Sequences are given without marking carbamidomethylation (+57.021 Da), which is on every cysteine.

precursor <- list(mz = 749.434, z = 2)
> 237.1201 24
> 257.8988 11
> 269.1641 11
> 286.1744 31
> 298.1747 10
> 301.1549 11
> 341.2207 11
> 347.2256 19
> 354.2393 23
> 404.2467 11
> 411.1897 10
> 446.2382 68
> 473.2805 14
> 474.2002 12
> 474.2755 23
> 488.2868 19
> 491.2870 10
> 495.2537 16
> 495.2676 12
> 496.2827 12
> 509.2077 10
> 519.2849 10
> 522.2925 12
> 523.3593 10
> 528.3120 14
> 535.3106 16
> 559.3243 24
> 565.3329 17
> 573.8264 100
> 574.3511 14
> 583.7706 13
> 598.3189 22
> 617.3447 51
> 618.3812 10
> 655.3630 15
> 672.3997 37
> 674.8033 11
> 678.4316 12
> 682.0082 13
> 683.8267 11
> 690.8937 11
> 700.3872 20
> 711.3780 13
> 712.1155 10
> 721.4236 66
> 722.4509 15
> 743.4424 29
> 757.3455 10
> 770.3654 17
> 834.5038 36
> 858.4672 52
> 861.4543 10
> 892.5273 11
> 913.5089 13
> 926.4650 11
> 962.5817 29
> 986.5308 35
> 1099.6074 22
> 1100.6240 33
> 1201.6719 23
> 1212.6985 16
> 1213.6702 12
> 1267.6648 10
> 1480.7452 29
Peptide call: TALLLQDALLGQNK
Match probability: 99%
Explained intensity: 24%
Backbone bonds with an ion: 8 of 13
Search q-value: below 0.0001
Taxon: Schizosaccharomyces pombe
Observed mass: 1496.853 Da
Order taken from the database: T1-L3, G11-K14
Peak identities: b_3 286.17; y_4 446.24; y_5 559.32; y_6 672.40; y_7 743.44; y_8 858.47; y_9 986.53; y_10 1099.61; y_11 1212.70

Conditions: Sample species: Schizosaccharomyces pombe 927. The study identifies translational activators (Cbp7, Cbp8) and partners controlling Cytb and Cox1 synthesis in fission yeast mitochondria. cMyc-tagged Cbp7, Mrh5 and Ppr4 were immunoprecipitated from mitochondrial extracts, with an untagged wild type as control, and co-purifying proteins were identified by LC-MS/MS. Experimental condition: material: mitochondria; extract: anti-cMyc immunoprecipitate. Proteins were cut into peptides with trypsin. Acquisition instrument: timsTOF Pro.